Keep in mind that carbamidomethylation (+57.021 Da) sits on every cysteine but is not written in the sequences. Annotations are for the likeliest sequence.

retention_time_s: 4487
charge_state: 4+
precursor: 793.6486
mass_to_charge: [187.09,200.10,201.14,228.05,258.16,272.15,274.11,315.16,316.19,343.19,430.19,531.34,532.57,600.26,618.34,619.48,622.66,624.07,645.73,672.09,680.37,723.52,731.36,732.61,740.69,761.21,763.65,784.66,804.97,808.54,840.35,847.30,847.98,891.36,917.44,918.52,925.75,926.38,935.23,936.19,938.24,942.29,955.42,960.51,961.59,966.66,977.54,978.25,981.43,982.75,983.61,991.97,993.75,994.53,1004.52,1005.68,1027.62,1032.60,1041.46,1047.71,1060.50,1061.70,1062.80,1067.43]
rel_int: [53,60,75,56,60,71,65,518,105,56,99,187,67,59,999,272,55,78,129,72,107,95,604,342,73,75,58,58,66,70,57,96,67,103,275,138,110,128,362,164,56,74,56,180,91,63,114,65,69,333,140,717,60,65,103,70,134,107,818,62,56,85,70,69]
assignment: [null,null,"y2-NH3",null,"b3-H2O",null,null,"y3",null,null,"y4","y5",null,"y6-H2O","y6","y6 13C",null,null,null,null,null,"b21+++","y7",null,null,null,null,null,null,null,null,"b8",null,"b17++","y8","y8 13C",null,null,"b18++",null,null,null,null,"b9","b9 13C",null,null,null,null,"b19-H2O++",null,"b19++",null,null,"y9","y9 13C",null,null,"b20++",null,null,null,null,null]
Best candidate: SSTFLSHSLSNQAGVHQSLVSSWLSTDPAK
How sure: confident, 99%
Chemical formula: C138H215N39O47 | Calculated monoisotopic mass: 3170.5633 Da | Matched intensity: 64% | Cleavages seen: 13 of 29 | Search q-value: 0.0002 | Organism: Mus musculus

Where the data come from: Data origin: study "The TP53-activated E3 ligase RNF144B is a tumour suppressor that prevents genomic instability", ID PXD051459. Derived from Mus musculus. Cleaved with trypsin. The peptide ions were fragmented by HCD; the mass spectrometer was Orbitrap Eclipse. Expect fragment mass errors of up to 0.5 m/z.